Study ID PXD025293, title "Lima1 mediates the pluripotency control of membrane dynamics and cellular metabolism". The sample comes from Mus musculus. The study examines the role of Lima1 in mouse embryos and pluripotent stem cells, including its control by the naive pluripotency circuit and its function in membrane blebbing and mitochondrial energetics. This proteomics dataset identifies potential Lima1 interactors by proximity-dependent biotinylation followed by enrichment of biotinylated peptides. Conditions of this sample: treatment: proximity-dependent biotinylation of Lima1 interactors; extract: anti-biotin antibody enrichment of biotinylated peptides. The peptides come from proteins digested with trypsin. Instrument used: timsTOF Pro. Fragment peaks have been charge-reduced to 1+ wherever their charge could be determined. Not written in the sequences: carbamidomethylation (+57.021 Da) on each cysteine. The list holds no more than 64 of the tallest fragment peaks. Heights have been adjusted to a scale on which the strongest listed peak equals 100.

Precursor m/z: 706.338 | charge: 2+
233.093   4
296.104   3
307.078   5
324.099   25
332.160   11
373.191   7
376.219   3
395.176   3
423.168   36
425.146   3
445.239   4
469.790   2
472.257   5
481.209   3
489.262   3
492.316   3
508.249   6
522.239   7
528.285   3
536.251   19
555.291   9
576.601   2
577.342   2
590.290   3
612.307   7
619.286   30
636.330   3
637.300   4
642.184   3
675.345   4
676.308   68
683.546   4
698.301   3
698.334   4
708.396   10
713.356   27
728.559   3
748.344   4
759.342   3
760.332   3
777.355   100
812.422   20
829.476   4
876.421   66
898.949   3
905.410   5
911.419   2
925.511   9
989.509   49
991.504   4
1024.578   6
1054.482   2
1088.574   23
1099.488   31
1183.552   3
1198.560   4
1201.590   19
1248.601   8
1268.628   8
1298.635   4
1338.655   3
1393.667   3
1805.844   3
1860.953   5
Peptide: YCVLVTGPNM[Oxidation]GGK
Estimated confidence: 99%
Chemical formula: C60H98N16O19S2 | Intensity explained: 72% | Backbone bonds with an ion: 8 of 12 | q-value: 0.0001 | From protein: DNA mismatch repair protein Msh6 (Msh6, P54276) | Position in protein: 1126-1138 | Organism: Mus musculus | Precursor neutral mass: 1410.661 Da | Peptide ends: one end was not made by the enzyme
Peak assignments:
| m/z | ion |
|---|---|
| 296.104 | a2 |
| 324.099 | b2 |
| 373.191 | int CVL |
| 395.176 | a3 |
| 423.168 | b3 |
| 472.257 | int CVLV |
| 522.239 | y5 |
| 536.251 | b4 |
| 555.291 | y6-CH4SO |
| 612.307 | y7-CH4SO |
| 619.286 | y6 |
| 676.308 | y7 |
| 713.356 | y8-CH4SO |
| 759.342 | y8-H2O |
| 760.332 | y8-NH3 |
| 777.355 | y8 |
| 812.422 | y9-CH4SO |
| 876.421 | y9 |
| 925.511 | y10-CH4SO |
| 989.509 | y10 |
| 1024.578 | y11-CH4SO |
| 1088.574 | y11 |
| 1248.601 | y12 |